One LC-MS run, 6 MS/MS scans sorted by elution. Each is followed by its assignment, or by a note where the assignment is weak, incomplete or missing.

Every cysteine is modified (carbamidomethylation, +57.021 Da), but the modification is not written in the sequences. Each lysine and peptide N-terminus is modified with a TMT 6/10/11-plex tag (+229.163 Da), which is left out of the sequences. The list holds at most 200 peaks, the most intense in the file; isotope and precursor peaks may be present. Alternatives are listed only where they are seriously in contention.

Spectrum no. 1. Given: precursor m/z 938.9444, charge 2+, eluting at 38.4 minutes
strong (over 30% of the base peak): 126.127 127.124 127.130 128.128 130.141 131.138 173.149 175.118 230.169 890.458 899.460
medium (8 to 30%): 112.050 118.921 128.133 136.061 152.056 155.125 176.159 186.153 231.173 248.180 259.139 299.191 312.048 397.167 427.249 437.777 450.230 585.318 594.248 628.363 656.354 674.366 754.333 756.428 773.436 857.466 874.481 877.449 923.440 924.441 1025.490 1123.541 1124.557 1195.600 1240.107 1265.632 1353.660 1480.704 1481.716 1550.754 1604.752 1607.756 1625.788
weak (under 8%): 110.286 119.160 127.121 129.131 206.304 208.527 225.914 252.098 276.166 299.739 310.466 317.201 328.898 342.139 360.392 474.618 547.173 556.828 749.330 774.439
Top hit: S[Phospho]QSAAVTPSSTTSSTR, probability 0.98
Calculated monoisotopic mass: 1875.8778 Da
Bonds covered: 7 of 15
Measured neutral mass: 1875.874 Da
Order not shown by the fragments: Q2-S3, V6-T7, P8-T12
Peak assignments:
ion	m/z
reporter	126.127
reporter	127.121
reporter	127.124
reporter	127.130
reporter	128.128
reporter	128.133
reporter	129.131
reporter	130.141
reporter	131.138
y1	175.118
intact tag	230.169
intact tag isotope	231.173
y2-NH3	259.139
y2	276.166
b1	397.167
b2-H3PO4	427.249
y4	450.230
b4-H3PO4	585.318
b3-H2O	594.248
b5-H3PO4	656.354
b5	754.333
y9	923.440
y11	1123.541
y13	1265.632
y15	1480.704
y15 isotope	1481.716

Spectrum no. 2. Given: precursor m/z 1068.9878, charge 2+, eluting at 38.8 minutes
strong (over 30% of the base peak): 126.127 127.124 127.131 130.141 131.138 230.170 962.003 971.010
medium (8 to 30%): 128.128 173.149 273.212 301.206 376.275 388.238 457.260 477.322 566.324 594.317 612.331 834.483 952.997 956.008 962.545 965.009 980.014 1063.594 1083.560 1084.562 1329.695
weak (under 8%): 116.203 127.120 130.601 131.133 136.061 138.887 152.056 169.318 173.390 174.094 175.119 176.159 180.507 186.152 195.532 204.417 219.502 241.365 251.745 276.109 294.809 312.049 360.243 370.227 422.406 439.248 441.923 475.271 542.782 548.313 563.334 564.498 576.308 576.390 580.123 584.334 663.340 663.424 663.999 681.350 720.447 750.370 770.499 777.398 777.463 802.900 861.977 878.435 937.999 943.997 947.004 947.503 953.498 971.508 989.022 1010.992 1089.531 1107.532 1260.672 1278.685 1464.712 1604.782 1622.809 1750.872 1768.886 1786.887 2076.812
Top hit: ASSHS[Phospho]S[Phospho]QTQGGGSVTK, probability 0.95
Calculated monoisotopic mass: 2135.9655 Da
Bonds covered: 13 of 15
Measured neutral mass: 2135.961 Da
Order not shown by the fragments: S5-Q7
Peak assignments:
ion	m/z
reporter	126.127
reporter	127.120
reporter	127.124
reporter	127.131
reporter	128.128
reporter	130.141
reporter	131.133
reporter	131.138
intact tag	230.170
a1	273.212
b1	301.206
a2	360.243
b2-H2O	370.227
y1	376.275
b2	388.238
b3-H2O	457.260
b3	475.271
y2	477.322
y3	576.390
a4	584.334
b4-H2O	594.317
b4	612.331
y4	663.424
b5-H3PO4	681.350
y5	720.447
y6	777.463
y7	834.483
y8	962.545
y9	1063.594
y11-H3PO4	1260.672

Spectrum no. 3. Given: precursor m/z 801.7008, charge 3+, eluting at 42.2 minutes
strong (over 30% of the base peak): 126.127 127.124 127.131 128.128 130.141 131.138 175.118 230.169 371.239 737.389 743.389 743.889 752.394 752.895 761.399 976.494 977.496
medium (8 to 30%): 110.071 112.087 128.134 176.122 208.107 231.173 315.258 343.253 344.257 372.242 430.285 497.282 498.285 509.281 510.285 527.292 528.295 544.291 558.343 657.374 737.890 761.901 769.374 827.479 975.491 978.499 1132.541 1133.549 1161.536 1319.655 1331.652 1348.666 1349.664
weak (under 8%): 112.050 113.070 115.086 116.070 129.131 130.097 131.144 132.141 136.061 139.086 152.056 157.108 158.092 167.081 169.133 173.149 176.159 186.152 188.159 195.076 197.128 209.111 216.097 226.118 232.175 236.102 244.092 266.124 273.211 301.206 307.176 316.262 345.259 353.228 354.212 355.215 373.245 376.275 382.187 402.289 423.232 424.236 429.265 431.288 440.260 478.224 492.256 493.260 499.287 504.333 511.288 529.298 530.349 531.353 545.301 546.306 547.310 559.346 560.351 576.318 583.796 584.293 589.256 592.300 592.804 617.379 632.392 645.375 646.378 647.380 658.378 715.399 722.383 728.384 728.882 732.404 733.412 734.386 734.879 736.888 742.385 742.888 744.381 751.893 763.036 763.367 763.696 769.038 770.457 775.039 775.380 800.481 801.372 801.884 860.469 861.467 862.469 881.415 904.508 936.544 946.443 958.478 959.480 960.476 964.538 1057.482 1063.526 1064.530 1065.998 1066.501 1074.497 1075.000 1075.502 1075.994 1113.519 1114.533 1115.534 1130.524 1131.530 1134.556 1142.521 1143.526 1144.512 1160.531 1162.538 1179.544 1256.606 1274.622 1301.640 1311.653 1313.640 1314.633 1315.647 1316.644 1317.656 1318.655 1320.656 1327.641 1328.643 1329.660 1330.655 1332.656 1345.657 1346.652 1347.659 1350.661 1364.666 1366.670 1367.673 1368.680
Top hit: AQDIIGHHQS[Phospho]EDRETSDR, probability 0.90
Calculated monoisotopic mass: 2402.0815 Da
Bonds covered: 11 of 17
Measured neutral mass: 2402.081 Da
Order not shown by the fragments: H8-D12, R13-E14, T15-S16
Peak assignments:
ion	m/z
imm(H)	110.071
imm(R-NH3)	112.087
reporter	126.127
reporter	127.124
reporter	127.131
reporter	128.128
reporter	128.134
reporter	129.131
reporter	130.141
reporter	131.138
reporter	131.144
reporter isotope	132.141
y1-H2O	157.108
y1-NH3	158.092
y1	175.118
y1 isotope	176.122
intact tag	230.169
intact tag isotope	231.173
intact tag 2nd isotope	232.175
a1	273.211
b1	301.206
y6(2+)	382.187
b2	429.265
y4	478.224
b3	544.291
y5-H2O	589.256
b4	657.374
b4 isotope	658.378
y6	763.367
precursor-H3PO4(3+)	769.038
precursor-H3PO4(3+) isotope	769.374
b5	770.457
b6	827.479
y15-H3PO4(2+)	881.415
a7	936.544
b7	964.538
b16(2+)	1057.482
b17-H3PO4(2+)	1065.998
b17-H3PO4(2+) isotope	1066.501

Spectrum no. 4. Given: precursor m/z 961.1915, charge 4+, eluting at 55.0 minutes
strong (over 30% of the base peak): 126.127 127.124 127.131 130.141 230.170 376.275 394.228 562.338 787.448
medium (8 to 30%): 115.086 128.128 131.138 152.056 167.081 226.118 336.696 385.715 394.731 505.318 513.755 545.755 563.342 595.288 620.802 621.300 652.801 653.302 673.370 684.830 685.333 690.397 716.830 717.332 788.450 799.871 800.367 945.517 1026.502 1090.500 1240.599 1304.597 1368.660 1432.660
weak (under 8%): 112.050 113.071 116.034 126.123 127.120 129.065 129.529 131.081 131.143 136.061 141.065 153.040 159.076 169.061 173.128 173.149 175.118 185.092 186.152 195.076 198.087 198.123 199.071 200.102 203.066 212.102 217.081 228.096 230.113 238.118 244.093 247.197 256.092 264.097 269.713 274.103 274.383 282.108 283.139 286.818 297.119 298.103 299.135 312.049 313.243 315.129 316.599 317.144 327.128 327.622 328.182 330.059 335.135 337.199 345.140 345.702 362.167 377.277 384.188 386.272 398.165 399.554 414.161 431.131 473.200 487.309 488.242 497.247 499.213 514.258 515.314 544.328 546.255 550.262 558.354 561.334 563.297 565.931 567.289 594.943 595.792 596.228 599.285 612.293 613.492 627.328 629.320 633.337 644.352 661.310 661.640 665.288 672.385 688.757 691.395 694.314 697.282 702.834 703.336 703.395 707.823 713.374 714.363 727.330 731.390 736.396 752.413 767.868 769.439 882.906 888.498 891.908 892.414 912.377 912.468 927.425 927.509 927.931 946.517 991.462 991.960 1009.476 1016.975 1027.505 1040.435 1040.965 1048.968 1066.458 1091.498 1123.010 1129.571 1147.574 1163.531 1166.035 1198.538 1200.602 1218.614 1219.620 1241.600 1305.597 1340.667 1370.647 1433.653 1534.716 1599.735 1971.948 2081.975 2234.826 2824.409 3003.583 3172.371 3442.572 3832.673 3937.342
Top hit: REESPM[Oxidation]DVDQPS[Phospho]PSAQDTQSIASDGTPQGEK, probability 0.95
Calculated monoisotopic mass: 3840.7403 Da
Bonds covered: 18 of 30
Measured neutral mass: 3840.737 Da
Order not shown by the fragments: P5-M6, P11-I21, S23-D24
Peak assignments:
ion	m/z
reporter	126.123
reporter	126.127
reporter	127.120
reporter	127.124
reporter	127.131
reporter	128.128
reporter	130.141
SA-CO internal	131.081
reporter	131.138
reporter	131.143
SA-H2O internal	141.065
SA internal	159.076
SP-H2O internal	167.081
SP internal	185.092
QP-CO internal	198.123
ES-H2O internal	199.071
AQ internal	200.102
SD internal	203.066
TQ-H2O internal	212.102
ES internal	217.081
QP internal	226.118
TQ internal	230.113
intact tag	230.170
DQ internal	244.093
ASD-H2O internal	256.092
ASD internal	274.103
PQG internal	283.139
TQS-H2O internal	299.135
AQD internal	315.129
TQS internal	317.144
QDT-H2O internal	327.128
y4-H2O(2+)	336.696
y4-H2O(2+) isotope	337.199
QDT internal	345.140
y4(2+)	345.702
y1	376.275
y1 isotope	377.277
PSAQ internal	384.188
y5-NH3(2+)	385.715
b1	386.272
y5(2+)	394.228
y5(2+) isotope	394.731
QDTQ internal	473.200
y2-H2O	487.309
b6(2+)	488.242
PSAQD internal	499.213
y2	505.318
b2	515.314
y3-H2O	544.328
b7(2+)	545.755
b7(2+) isotope	546.255
y3	562.338
y3 isotope	563.342
b8(2+)	595.288
b8(2+) isotope	595.792
b3-NH3	627.328
b3	644.352
b9(2+)	652.801
b9(2+) isotope	653.302
y4-H2O	672.385
y4-NH3	673.370
y4	690.397
y4 isotope	691.395
a4	703.395
b10-H2O(2+)	707.823
b4-H2O	713.374
b4-NH3	714.363
b10(2+)	716.830
b10(2+) isotope	717.332
b4	731.390
y5-H2O	769.439
y5	787.448
y5 isotope	788.450
b12-H3PO4(2+)	799.871
b12-H3PO4(2+) isotope	800.367
y6	888.498
b14-H3PO4(2+)	891.908
b14-H3PO4(2+) isotope	892.414
b15-H3PO4(2+)	927.425
y7-H2O	927.509
b15-H3PO4(2+) isotope	927.931
y7	945.517
y7 isotope	946.517
b16-H3PO4(2+)	991.462
b16-H3PO4(2+) isotope	991.960
b7-CH4SO	1026.502
b7-CH4SO isotope	1027.505
b17-H3PO4(2+)	1048.968
b7	1090.500
b7 isotope	1091.498
y9-H2O	1129.571
y9	1147.574
b19-H3PO4(2+)	1163.531
y10-H2O	1200.602
y10	1218.614
y10 isotope	1219.620
b9-CH4SO	1240.599
b9-CH4SO isotope	1241.600
b9	1304.597
b9 isotope	1305.597
b10-CH4SO	1368.660
b10	1432.660
b10 isotope	1433.653

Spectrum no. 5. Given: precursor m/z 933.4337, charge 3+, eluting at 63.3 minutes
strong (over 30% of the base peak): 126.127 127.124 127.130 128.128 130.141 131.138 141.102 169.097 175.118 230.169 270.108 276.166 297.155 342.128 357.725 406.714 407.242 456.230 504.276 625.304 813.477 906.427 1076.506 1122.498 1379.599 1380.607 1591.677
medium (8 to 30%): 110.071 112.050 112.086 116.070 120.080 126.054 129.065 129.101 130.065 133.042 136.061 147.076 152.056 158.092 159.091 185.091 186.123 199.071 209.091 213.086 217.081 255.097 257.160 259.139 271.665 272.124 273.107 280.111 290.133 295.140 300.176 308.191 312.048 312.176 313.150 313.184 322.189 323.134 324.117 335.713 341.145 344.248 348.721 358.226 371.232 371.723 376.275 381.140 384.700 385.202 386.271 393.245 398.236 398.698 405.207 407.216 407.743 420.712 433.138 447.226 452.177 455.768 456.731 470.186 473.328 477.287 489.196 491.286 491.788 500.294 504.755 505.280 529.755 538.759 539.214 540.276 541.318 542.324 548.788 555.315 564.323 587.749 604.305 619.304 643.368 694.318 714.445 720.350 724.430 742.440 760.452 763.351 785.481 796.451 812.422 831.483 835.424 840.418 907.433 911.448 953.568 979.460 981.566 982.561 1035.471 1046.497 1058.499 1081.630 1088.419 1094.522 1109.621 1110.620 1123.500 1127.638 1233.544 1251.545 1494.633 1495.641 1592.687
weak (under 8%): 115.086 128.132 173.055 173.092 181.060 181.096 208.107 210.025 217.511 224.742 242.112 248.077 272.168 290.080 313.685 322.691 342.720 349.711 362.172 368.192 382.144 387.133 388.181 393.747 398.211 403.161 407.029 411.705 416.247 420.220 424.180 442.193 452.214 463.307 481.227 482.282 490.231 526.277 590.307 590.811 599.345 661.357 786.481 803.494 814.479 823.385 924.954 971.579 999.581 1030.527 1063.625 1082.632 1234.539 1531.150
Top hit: RSS[Phospho]TVAPAQPDGAESEWTDVETR, probability 0.70 or RS[Phospho]STVAPAQPDGAESEWTDVETR, probability 0.25
Measured neutral mass: 2797.279 Da
Peak assignments under the best match:
ion	m/z
imm(R-NH3)	112.086
reporter	126.127
reporter	127.124
reporter	127.130
reporter	128.128
reporter	128.132
reporter	130.141
reporter	131.138
y1-NH3	158.092
imm(W)	159.091
y1	175.118
intact tag	230.169
y2-NH3	259.139
PDG internal	270.108
b3-H3PO4(2+)	271.665
b3-H3PO4(2+) isotope	272.168
y2	276.166
PAQ internal	297.155
b4-H3PO4(2+)	322.189
b4-H3PO4(2+) isotope	322.691
QPD internal	341.145
b4-H2O(2+)	362.172
APAQ internal	368.192
b5-H3PO4(2+)	371.723
b1	386.271
y3-NH3	388.181
SEW internal	403.161
y3	405.207
b6-H3PO4(2+)	407.242
b6-H3PO4(2+) isotope	407.743
b5-H2O(2+)	411.705
b5(2+)	420.712
b6-H2O(2+)	447.226
b7-H3PO4(2+)	455.768
b6(2+)	456.230
b6(2+) isotope	456.731
PDGAE internal	470.186
b8-H3PO4(2+)	491.286
b8-H3PO4(2+) isotope	491.788
y4	504.276
b7(2+)	504.755
y4 isotope	505.280
b8(2+)	540.276
b3-H3PO4	542.324
b9-H3PO4(2+)	555.315
b9(2+)	604.305
y5	619.304
b4-H3PO4	643.368
b11-H3PO4(2+)	661.357
y6	720.350
b5-H3PO4	742.440
a5	812.422
b6-H3PO4	813.477
b6-H3PO4 isotope	814.479
b5-NH3	823.385
b5	840.418
y7	906.427
y7 isotope	907.433
b6	911.448
b8-H3PO4	981.566
b8-H3PO4 isotope	982.561
y8	1035.471
b9-H3PO4	1109.621
b9-H3PO4 isotope	1110.620
y9	1122.498
y9 isotope	1123.500
y10-H2O	1233.544
y10-H2O isotope	1234.539
y10	1251.545
y12	1379.599
y12 isotope	1380.607
y13	1494.633
y13 isotope	1495.641
y14	1591.677
y14 isotope	1592.687

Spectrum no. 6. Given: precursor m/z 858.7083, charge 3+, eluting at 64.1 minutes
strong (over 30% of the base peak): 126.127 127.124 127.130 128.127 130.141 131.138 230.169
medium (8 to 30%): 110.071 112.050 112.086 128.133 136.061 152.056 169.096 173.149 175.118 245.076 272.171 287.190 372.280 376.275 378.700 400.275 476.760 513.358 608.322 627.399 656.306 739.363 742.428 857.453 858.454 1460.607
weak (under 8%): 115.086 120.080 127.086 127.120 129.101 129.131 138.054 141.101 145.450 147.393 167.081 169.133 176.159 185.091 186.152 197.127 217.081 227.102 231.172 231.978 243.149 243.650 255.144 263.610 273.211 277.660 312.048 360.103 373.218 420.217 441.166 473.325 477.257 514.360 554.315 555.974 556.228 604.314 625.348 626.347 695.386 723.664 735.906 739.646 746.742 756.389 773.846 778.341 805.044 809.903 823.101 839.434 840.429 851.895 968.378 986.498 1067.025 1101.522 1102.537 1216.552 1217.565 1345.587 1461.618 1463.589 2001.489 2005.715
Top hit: GIINDDEDDEDLM[Oxidation]MAS[Phospho]GRPR, probability 0.95 or GIINDDEDDEDLMM[Oxidation]AS[Phospho]GRPR, probability 0.05
Calculated monoisotopic mass: 2573.0978 Da
Bonds covered: 13 of 19
Measured neutral mass: 2573.103 Da
Order not shown by the fragments: D6-E7, L12-S16, G17-R18
Peak assignments under the best match:
ion	m/z
imm(R-NH3)	112.086
reporter	126.127
reporter	127.120
reporter	127.124
reporter	127.130
reporter	128.127
reporter	128.133
reporter	129.131
reporter	130.141
reporter	131.138
y1	175.118
intact tag	230.169
intact tag isotope	231.172
y4(2+)	243.149
y2-NH3	255.144
y2	272.171
y5-H3PO4(2+)	277.660
b1	287.190
DDE internal	360.103
a2	372.280
y7-H3PO4(2+)	378.700
b2	400.275
b3	513.358
b3 isotope	514.360
y5-H3PO4	554.315
y6-H3PO4	625.348
b4	627.399
b5	742.428
y7-H3PO4	756.389
b6-H2O	839.434
b6-NH3	840.429
b7	986.498
b8	1101.522
b9	1216.552
b9 isotope	1217.565
b10	1345.587
b11	1460.607
b11 isotope	1461.618

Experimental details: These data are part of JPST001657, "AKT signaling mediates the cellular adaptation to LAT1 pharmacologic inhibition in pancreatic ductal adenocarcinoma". The sample is from Homo sapiens. Protein cleavage by trypsin. Spectrometer: Q Exactive.